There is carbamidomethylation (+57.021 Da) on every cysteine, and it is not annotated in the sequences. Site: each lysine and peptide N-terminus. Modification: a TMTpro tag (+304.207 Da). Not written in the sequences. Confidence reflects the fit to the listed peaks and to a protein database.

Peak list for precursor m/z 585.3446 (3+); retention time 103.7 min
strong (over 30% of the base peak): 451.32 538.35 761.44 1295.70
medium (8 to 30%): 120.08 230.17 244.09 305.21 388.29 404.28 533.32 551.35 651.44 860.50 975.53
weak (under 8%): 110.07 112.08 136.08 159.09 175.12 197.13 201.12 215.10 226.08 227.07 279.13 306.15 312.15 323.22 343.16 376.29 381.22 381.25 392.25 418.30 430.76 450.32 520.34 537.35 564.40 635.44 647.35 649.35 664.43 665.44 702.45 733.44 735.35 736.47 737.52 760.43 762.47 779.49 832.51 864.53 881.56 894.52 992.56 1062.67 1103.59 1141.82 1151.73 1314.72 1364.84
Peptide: VEDLVDQLSK, 99%
Elemental formula: C65[13C]14H134N14[15N]4O25
Calculated mass: 1753.0119 Da
Mass error: +0.1 ppm
Intensity explained: 59%
Protein match: Thyroid hormone receptor interactor 11 (Trip11, B2RY51)
Species: Mus musculus
Measured neutral mass: 1753.012 Da
Fragment ions:
201.12: int(LS)
215.10: int(VD)
244.09: int(DQ)
305.21: whole tag
343.16: int(VDQ)
376.29: a1
381.25: y4-H2O++
404.28: b1
451.32: y1
520.34: y2-H2O
533.32: b2
538.35: y2
651.44: y3
733.44: a4
761.44: b4
762.47: y4-NH3
779.49: y4
832.51: a5
860.50: b5
894.52: y5
975.53: b6
1103.59: b7

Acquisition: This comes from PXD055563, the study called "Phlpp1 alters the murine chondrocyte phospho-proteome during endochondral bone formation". The analysed material came from Mus musculus. The sample: material: chondrocytes; extract: total protein (unenriched); fraction: 04. The peptides result from digestion with trypsin. Data acquired on Orbitrap Fusion Lumos.